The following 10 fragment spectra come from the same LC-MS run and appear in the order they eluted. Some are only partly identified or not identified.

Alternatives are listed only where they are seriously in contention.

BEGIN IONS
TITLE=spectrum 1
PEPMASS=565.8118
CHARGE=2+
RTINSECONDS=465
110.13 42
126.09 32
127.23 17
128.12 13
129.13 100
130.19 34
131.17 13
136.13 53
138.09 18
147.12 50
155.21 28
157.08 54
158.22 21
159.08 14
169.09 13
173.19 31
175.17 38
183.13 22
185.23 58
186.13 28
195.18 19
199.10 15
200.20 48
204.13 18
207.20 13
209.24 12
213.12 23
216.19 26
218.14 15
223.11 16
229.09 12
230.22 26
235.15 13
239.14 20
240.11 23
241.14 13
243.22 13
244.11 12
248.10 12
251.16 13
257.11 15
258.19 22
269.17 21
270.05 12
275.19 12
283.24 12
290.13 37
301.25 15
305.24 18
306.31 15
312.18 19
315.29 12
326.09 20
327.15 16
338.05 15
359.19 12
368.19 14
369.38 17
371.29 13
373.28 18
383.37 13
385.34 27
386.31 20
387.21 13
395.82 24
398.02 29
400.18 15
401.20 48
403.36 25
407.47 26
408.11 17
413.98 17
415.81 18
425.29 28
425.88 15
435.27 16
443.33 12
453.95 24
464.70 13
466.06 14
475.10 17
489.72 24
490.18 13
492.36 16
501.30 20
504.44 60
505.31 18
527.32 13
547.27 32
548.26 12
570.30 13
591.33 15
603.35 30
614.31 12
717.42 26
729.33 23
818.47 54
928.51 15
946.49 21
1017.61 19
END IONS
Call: IAQTNVTQQK (firm, 99%)
Backbone bonds with an ion: 9 of 9
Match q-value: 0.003
Organism: Apis mellifera
Assignments: y1-H2O 129.13 | y4 504.44 | b2 185.23 | y7 818.47 | a2 157.08 | y1 147.12 | y5 603.35 | y6 717.42 | y3 403.36 | y2-NH3 258.19 | y8 946.49 | y9 1017.61 | y4 13C 505.31 | y8-H2O 928.51 | y2 275.19

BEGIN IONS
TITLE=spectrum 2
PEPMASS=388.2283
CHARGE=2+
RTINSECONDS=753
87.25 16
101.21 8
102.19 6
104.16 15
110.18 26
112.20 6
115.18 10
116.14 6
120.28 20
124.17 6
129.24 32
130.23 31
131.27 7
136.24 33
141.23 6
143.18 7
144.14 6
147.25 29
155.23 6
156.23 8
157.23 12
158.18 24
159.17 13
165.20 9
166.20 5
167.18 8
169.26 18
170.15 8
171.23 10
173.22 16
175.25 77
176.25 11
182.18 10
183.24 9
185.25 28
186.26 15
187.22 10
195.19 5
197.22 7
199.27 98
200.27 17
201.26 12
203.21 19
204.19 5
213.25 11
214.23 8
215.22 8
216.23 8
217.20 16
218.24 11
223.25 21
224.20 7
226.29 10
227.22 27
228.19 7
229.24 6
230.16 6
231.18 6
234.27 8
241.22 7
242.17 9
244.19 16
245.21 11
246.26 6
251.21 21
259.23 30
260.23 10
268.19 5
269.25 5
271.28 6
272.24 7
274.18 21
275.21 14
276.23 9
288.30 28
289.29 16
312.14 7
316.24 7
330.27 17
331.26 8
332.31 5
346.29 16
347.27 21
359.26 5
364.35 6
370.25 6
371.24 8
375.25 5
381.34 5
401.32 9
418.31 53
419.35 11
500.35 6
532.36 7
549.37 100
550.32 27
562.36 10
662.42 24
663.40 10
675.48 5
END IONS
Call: LLMAATR (good, 95%)
Backbone bonds with an ion: 6 of 6
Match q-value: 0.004
Organism: Apis mellifera
Assignments: y5 549.37 | a2 199.27 | y1 175.25 | y4 418.31 | y2-NH3 259.23 | y5 13C 550.32 | b2 227.22 | y1-NH3 158.18 | y6 662.42 | y3 347.27 | a3 or y3-NH3 330.27 | imm(M) 104.16 | y4 13C 419.35 | y6 13C 663.40 | y2 276.23 | y4-NH3 or a4 401.32 | y5-NH3 532.36 | b5 500.35

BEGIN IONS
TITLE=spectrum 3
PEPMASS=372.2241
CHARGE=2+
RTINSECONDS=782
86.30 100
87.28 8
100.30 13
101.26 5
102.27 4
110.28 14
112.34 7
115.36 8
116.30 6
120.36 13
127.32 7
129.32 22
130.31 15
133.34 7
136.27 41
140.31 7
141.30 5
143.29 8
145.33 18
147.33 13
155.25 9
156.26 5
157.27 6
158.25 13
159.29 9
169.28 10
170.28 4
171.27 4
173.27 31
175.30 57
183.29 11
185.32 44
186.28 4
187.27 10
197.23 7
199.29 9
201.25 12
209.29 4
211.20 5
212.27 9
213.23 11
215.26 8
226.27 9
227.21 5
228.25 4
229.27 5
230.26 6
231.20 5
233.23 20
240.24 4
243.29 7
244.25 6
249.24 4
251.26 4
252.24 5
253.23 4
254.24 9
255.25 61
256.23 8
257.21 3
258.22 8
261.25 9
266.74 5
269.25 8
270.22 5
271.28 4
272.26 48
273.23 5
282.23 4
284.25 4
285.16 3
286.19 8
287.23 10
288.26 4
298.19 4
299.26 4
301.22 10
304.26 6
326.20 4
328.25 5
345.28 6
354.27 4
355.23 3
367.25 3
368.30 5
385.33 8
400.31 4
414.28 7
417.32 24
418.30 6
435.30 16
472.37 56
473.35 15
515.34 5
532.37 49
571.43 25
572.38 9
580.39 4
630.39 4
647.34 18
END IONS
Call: unassigned

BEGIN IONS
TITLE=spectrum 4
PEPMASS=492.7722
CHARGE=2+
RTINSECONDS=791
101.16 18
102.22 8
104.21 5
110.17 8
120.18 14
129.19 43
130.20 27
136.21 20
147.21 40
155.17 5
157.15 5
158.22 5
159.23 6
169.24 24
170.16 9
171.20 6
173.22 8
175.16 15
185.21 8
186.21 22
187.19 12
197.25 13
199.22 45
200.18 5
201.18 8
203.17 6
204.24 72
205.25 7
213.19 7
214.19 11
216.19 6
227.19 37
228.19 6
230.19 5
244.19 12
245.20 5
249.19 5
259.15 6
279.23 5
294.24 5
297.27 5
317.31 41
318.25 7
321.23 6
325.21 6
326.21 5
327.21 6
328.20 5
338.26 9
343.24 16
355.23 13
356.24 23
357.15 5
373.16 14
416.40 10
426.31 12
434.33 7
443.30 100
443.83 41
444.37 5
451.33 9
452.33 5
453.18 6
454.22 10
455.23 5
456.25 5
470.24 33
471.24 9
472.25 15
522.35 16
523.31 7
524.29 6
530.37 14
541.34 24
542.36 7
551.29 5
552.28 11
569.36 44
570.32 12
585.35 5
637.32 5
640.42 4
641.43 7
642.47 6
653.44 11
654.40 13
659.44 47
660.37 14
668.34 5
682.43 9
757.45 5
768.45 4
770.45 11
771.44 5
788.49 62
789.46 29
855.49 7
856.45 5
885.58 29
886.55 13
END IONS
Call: VPEENVLGK (firm, 99%)
Backbone bonds with an ion: 8 of 8
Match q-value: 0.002
Organism: Apis mellifera
Assignments: y8++ 443.30 | y2 204.24 | y7 788.49 | y6 659.44 | b5 569.36 | y1-H2O 129.19 | y3 317.31 | y1 147.21 | y8 885.58 | y7 13C 789.46 | a2 169.24 | a5 541.34 | y2-H2O 186.21 | y5 530.37 | y6 13C 660.37 | b2 197.25 | y8 13C 886.55 | b5 13C 570.32 | b5-NH3 552.28 | y7-H2O 770.45 | y4 416.40 | y6-H2O 641.43 | b5-H2O 551.29 | b6 668.34 | a6 640.42

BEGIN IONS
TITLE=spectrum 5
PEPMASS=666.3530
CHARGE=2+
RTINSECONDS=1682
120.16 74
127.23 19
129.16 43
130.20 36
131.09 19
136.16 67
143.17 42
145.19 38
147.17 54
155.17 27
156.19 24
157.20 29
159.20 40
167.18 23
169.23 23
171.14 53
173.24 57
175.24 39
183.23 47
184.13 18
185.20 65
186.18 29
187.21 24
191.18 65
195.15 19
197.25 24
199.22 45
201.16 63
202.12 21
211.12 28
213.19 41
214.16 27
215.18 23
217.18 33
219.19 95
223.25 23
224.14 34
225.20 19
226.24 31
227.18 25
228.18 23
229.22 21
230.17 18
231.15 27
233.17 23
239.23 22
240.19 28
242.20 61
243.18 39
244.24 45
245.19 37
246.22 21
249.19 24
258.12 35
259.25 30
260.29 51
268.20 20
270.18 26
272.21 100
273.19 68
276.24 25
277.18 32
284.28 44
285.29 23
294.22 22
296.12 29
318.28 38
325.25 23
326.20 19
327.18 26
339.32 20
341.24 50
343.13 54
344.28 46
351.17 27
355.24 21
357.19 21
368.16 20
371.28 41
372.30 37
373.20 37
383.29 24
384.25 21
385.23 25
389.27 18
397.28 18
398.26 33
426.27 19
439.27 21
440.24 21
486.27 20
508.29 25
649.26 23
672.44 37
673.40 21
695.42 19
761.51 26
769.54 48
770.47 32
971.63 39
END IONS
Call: AFVASSPPPFSPK (good, 85%)
Backbone bonds with an ion: 7 of 12
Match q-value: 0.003
Organism: Apis mellifera
Assignments: b2 219.19 | imm(F) 120.16 | a2 191.18 | b2-H2O 201.16 | y1 147.17 | y7 769.54 | y2 244.24 | y1-H2O 129.16 | b4-H2O 371.28 | b3 318.28 | y6 672.44 | y2-H2O 226.24 | y7++ 385.23 | y6 13C 673.40 | b4 389.27

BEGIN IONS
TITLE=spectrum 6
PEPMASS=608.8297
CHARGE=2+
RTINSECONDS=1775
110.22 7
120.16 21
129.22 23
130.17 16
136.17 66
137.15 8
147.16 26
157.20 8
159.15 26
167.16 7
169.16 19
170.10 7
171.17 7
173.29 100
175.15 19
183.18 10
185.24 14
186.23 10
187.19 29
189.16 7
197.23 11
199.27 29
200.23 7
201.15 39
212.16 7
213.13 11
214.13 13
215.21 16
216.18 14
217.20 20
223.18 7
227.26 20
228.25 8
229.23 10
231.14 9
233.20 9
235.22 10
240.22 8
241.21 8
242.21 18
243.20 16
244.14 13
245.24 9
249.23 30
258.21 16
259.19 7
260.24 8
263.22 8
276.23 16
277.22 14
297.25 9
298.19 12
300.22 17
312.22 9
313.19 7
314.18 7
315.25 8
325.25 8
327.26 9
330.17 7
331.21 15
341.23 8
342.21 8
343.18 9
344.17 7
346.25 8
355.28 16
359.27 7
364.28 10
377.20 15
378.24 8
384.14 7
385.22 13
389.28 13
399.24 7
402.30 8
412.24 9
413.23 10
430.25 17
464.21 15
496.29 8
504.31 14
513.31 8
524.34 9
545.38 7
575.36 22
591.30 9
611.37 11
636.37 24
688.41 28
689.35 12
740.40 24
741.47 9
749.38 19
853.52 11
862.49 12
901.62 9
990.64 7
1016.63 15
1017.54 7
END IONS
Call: LLQLLGDSSDR (good, 90%)
Backbone bonds with an ion: 7 of 10
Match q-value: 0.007
Organism: Apis mellifera
Assignments: a2 199.27 | y6 636.37 | b2 227.26 | y1 175.15 | y7 749.38 | b3 355.28 | y3 377.20 | y4 464.21 | y8 862.49 | a3 327.26 | y1-H2O 157.20 | y9 990.64 | y3-H2O 359.27

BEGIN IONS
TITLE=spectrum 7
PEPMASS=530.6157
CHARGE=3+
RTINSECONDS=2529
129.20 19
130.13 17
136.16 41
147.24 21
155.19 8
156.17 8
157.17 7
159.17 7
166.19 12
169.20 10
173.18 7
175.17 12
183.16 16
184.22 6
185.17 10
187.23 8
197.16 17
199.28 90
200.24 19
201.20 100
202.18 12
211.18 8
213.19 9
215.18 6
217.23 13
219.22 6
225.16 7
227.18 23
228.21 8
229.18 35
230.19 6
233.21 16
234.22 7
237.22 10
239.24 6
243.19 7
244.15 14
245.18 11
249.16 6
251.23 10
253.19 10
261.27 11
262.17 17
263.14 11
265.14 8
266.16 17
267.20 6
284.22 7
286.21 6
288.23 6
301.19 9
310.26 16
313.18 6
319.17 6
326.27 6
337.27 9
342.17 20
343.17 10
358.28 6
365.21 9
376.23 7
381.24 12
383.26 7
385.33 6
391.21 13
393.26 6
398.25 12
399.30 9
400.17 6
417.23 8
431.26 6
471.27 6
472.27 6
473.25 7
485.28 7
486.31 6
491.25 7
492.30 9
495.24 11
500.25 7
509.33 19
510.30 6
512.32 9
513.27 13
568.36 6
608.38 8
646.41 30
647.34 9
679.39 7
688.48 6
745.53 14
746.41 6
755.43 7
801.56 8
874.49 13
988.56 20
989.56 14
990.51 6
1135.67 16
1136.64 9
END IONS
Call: LLDIFNEVHQAYK (firm, 99%)
Backbone bonds with an ion: 11 of 12
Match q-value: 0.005
Organism: Apis mellifera
Assignments: a2 199.28 | imm(Y) 136.16 | y5 646.41 | b2 227.18 | y1 147.24 | y8 988.56 | b3 342.17 | y1-H2O 129.20 | y4 509.33 | y9 1135.67 | y2 310.26 | y8 13C 989.56 | y6 745.53 | y7 874.49 | y3 381.24 | y8++ 495.24 | y4-NH3 492.30 | y9 13C 1136.64 | y5 13C 647.34 | y10+++ 417.23 | y6 13C 746.41 | y9++ 568.36 | y4 13C 510.30

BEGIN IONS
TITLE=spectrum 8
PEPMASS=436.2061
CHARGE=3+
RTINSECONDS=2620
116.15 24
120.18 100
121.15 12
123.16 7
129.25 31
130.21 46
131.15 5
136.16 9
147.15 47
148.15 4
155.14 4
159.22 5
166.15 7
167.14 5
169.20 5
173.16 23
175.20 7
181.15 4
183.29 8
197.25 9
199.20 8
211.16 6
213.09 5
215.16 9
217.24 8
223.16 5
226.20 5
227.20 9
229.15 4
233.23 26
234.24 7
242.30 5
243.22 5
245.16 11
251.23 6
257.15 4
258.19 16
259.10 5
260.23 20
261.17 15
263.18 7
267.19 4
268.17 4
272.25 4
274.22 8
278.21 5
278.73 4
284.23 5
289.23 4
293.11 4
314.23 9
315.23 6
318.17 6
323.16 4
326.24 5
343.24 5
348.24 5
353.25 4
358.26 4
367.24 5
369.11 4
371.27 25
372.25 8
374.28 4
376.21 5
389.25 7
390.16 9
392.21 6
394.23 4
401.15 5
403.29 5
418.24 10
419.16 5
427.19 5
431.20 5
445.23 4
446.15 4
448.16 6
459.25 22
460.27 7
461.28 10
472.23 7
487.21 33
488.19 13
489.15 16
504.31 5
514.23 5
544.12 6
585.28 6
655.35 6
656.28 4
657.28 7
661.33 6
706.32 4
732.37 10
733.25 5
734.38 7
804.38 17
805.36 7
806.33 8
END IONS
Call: unknown

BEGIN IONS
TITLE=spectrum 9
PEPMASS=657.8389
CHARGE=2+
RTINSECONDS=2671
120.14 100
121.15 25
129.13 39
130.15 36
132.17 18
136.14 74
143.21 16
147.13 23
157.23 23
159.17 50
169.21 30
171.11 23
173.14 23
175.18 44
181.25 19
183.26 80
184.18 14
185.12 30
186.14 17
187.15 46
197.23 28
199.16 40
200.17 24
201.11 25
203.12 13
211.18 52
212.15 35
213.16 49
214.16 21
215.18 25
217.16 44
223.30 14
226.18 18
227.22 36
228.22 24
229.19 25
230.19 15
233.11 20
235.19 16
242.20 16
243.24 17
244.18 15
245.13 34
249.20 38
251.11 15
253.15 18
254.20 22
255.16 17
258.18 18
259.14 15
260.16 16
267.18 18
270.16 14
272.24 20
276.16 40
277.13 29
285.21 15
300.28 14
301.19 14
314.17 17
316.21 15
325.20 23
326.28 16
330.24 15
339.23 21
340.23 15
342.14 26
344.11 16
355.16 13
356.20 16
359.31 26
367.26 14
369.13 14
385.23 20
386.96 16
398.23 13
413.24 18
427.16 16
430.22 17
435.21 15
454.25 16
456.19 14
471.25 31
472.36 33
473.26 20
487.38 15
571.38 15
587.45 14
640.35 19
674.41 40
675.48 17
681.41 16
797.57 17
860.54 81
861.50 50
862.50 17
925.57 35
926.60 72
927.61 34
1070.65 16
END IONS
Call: DEPLWSDIALR (good, 90%)
Backbone bonds with an ion: 8 of 10
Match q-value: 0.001
Organism: Apis mellifera
Assignments: y7 860.54 | y7 13C 861.50 | imm(W) 159.17 | a2 217.16 | y1 175.18 | y6 674.41 | b2 245.13 | y4 472.36 | y3 359.31 | b3 342.14 | y6 13C 675.48 | a3 314.17 | y9 1070.65 | y8++ 487.38 | y5 587.45

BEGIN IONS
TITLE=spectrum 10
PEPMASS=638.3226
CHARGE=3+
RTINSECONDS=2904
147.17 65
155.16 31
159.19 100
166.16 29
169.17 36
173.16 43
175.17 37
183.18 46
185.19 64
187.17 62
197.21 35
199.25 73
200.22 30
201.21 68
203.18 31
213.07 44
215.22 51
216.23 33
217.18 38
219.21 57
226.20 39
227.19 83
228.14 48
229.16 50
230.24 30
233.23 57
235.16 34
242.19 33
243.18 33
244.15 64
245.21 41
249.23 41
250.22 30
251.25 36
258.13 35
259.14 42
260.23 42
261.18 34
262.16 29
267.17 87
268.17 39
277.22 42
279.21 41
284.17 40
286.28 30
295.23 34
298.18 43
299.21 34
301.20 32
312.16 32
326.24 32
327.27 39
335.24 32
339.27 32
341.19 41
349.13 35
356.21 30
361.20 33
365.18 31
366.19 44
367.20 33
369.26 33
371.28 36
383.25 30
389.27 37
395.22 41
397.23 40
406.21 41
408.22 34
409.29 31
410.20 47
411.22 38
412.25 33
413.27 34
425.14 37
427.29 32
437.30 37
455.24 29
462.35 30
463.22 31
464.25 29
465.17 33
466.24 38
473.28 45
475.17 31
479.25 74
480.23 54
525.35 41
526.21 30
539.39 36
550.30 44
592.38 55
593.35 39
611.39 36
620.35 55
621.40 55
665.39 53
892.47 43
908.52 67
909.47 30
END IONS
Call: NNHLIADNLGWFEELK (good, 95%)
Backbone bonds with an ion: 10 of 15
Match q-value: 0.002
Organism: Apis mellifera
Assignments: imm(W) 159.19 | b4 479.25 | y7 908.52 | y1 147.17 | b5 592.38 | y5 665.39 | b2 229.16 | b3 366.19 | b8 892.47 | y2 260.23 | y3 389.27 | y7 13C 909.47 | b4-NH3 462.35

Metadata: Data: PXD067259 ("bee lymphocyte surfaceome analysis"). Sample source (organism): Apis mellifera. Sample details: material: hemocytes; extract: cell-surface tryptic shaving peptides. Proteolytic enzyme: trypsin. Fragmentation by HCD; spectra measured on Orbitrap Exploris 240. Fragments were measured at unit resolution, so match them within 0.5 m/z.